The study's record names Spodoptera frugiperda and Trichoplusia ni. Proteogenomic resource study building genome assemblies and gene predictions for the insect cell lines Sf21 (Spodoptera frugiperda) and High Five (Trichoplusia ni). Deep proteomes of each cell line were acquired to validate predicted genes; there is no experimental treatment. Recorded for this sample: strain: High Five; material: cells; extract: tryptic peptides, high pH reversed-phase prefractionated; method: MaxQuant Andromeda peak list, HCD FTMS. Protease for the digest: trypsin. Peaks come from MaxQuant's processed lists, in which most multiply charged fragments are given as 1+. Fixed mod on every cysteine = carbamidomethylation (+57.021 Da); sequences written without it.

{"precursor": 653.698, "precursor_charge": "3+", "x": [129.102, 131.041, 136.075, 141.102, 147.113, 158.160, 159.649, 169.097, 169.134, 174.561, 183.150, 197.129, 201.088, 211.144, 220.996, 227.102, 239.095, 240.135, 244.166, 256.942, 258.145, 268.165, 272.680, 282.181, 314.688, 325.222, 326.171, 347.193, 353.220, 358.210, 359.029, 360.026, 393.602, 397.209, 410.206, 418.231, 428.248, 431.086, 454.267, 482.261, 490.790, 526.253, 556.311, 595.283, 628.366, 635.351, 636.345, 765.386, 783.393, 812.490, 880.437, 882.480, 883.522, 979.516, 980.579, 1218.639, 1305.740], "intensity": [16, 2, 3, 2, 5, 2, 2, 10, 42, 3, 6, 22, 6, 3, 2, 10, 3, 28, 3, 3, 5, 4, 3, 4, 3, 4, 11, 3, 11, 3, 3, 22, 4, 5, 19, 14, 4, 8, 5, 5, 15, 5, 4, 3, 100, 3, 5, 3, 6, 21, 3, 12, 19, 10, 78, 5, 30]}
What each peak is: 129.102 = y1-H2O; 141.102 = int PA-CO; 147.113 = y1; 169.097 = int PA; 169.134 = a2; 183.150 = int IP-CO; 197.129 = b2; 201.088 = int AE; 211.144 = int IP; 227.102 = int PE; 240.135 = int PAA; 258.145 = y2-H2O; 268.165 = b3; 282.181 = int AIP; 314.688 = y6++; 326.171 = int PEV; 347.193 = y3; 353.220 = int PAAI; 397.209 = b4; 418.231 = y4; 454.267 = int KPEV; 482.261 = int PIAAE; 490.790 = y10++; 526.253 = b5; 628.366 = y6; 636.345 = b6-H2O; 812.490 = y8; 880.437 = b8; 883.522 = y9; 979.516 = b9; 980.579 = y10; 1218.639 = b12; 1305.740 = y13
Sequence: PVAEEKPEVPAAIPIAAEK
Conf.: 99%
Mods: none; Formula: C89H147N21O28; Theoretical neutral mass: 1958.0724 Da; Matched intensity: 80%; Bond coverage: 14 of 18; Taxon: Trichoplusia ni; Precursor neutral mass: 1958.072 Da; Order taken from the database: P1-V2, P7-E8, P14-I15, A17-E18